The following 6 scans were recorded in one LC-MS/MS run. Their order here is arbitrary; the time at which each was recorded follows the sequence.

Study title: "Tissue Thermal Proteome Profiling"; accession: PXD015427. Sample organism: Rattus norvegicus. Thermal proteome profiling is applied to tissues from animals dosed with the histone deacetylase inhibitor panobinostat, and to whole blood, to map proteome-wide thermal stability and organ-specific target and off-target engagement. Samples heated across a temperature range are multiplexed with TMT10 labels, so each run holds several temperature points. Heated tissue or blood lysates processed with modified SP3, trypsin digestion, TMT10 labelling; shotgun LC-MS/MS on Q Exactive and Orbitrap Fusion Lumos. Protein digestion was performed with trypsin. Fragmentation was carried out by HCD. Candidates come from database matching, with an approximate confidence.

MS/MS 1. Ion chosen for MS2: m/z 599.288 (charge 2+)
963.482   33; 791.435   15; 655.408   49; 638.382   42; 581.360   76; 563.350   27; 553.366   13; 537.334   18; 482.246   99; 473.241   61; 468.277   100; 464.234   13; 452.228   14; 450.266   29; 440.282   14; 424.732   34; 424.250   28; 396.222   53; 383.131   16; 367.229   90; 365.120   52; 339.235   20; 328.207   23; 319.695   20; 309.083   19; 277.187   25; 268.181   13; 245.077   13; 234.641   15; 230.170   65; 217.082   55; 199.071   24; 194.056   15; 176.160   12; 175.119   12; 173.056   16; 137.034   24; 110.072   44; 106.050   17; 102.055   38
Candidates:
1. [TMT6plex]-HTLGH[Oxidation]GDES: 90%
Explained peaks: 102.055 [imm. E], 106.050 [y1], 110.072 [imm. H], 173.056 [int GD], 217.082 [y2-H2O], 230.170 [whole tag], 245.077 [int DE], 319.695 [b4++], 339.235 [a1], 367.229 [b1], 383.131 [int GH[Oxidation]GD], 396.222 [b5++], 424.732 [b6++], 440.282 [a2], 450.266 [b2-H2O], 468.277 [b2], 473.241 [b7-H2O++], 482.246 [b7++], 553.366 [a3], 563.350 [b3-H2O], 581.360 [b3], 638.382 [b4], 791.435 [b5], 963.482 [b7]
tR = 16.9 min

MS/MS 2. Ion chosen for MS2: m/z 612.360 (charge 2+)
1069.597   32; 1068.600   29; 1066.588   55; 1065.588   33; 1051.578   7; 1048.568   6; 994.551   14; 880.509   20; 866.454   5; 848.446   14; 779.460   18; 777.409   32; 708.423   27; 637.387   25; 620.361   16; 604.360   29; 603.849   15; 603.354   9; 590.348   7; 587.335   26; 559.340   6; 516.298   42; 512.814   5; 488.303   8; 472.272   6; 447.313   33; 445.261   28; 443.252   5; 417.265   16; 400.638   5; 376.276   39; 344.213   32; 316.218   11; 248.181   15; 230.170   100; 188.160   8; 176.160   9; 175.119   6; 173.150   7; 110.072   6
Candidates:
1. [TMT6plex]-NTAAW[Trp->Kynurenin]AK[TMT6plex]: 90%
Explained peaks: 230.170 [whole tag], 316.218 [a1], 344.213 [b1], 376.276 [y1], 417.265 [a2], 445.261 [b2], 447.313 [y2], 488.303 [a3], 516.298 [b3], 559.340 [a4], 587.335 [b4], 603.354 [precursor-H2O++], 603.849 [precursor-NH3++], 620.361 [y3-NH3], 637.387 [y3], 708.423 [y4], 777.409 [b5], 779.460 [y5], 848.446 [b6], 880.509 [y6]
tR = 30.0 min

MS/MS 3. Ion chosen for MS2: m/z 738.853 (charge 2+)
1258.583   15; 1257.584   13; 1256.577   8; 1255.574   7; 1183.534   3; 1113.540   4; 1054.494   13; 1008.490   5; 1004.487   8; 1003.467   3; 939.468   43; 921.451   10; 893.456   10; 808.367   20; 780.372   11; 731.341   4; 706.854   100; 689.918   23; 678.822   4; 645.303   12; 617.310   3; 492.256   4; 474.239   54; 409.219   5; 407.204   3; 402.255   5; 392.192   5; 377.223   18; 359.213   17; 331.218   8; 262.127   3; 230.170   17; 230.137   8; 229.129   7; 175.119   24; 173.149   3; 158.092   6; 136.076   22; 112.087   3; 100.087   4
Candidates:
1. [TMT6plex]-EN[Deamidated]GNYIM[Oxidation]YAR: 99%
Explained peaks: 112.087 [imm. R-NH3], 136.076 [imm. Y], 158.092 [y1-NH3], 175.119 [y1], 229.129 [y2-NH3], 230.170 [whole tag], 331.218 [a1], 359.213 [b1], 392.192 [y3-NH3], 409.219 [y3], 474.239 [b2], 492.256 [y4-CH4SO], 617.310 [a4], 645.303 [b4], 706.854 [precursor-CH4SO++], 780.372 [a5], 808.367 [b5], 893.456 [a6], 921.451 [b6], 939.468 [y8-CH4SO], 1003.467 [y8], 1004.487 [b7-CH4SO], 1054.494 [y9-CH4SO]
tR = 32.2 min

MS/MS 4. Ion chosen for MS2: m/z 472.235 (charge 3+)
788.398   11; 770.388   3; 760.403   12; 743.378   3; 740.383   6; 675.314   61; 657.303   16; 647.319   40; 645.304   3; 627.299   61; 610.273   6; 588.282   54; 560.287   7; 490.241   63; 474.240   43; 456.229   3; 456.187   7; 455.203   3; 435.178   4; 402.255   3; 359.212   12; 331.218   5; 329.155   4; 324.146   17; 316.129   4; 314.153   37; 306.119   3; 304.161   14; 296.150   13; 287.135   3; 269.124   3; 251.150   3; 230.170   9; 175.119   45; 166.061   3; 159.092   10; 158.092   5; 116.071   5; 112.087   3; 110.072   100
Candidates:
1. [TMT6plex]-EDNSIHWER: 99%
Explained peaks: 110.072 [imm. H], 112.087 [imm. R-NH3], 158.092 [y1-NH3], 159.092 [imm. W], 175.119 [y1], 230.170 [whole tag], 251.150 [int IH], 287.135 [y2-NH3], 296.150 [int HW-CO], 304.161 [y2], 314.153 [y4++], 316.129 [int WE], 324.146 [int HW], 331.218 [a1], 359.212 [b1], 456.229 [b2-H2O], 474.240 [b2], 490.241 [y3], 560.287 [a3], 588.282 [b3], 610.273 [y4-NH3], 627.299 [y4], 647.319 [a4], 657.303 [b4-H2O], 675.314 [b4], 740.383 [y5], 760.403 [a5], 770.388 [b5-H2O], 788.398 [b5]
tR = 27.3 min

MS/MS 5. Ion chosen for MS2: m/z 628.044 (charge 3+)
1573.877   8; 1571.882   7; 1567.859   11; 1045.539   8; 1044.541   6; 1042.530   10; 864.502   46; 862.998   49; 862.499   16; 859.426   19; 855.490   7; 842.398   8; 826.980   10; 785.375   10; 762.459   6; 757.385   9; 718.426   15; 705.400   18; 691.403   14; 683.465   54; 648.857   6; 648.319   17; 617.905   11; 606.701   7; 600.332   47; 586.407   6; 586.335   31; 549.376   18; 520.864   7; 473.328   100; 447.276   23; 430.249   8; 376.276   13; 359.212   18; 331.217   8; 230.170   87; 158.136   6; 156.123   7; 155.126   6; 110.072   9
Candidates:
1. [TMT6plex]-EAW[Dioxidation]HGK[TMT6plex]PLPK[TMT6plex]: 90%
Explained peaks: 110.072 [imm. H], 230.170 [whole tag], 331.217 [a1], 359.212 [b1], 376.276 [y1], 430.249 [b2], 473.328 [y2], 520.864 [y5++], 549.376 [y6++], 586.407 [y3], 600.332 [b6++], 617.905 [y7++], 648.319 [b3], 648.857 [b7++], 683.465 [y4], 705.400 [b8++], 718.426 [y8-NH3++], 757.385 [a4], 762.459 [y9++], 785.375 [b4], 842.398 [b5]
tR = 32.3 min

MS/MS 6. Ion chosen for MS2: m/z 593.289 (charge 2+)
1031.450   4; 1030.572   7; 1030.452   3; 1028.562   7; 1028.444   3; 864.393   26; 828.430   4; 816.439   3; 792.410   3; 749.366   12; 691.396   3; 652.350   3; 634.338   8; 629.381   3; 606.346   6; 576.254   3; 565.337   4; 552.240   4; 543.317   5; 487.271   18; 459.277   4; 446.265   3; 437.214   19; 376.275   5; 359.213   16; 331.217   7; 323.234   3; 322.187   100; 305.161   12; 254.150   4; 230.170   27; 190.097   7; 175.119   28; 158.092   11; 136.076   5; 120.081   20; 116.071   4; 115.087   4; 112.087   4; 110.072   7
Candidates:
1. [TMT6plex]-EQFN[Deamidated]DFR: 99%
Explained peaks: 112.087 [imm. R-NH3], 120.081 [imm. F], 158.092 [y1-NH3], 175.119 [y1], 230.170 [whole tag], 305.161 [y2-NH3], 322.187 [y2], 331.217 [a1], 359.213 [b1], 437.214 [y3], 459.277 [a2], 487.271 [b2], 552.240 [y4], 606.346 [a3], 634.338 [b3], 749.366 [b4], 864.393 [b5]
tR = 33.2 min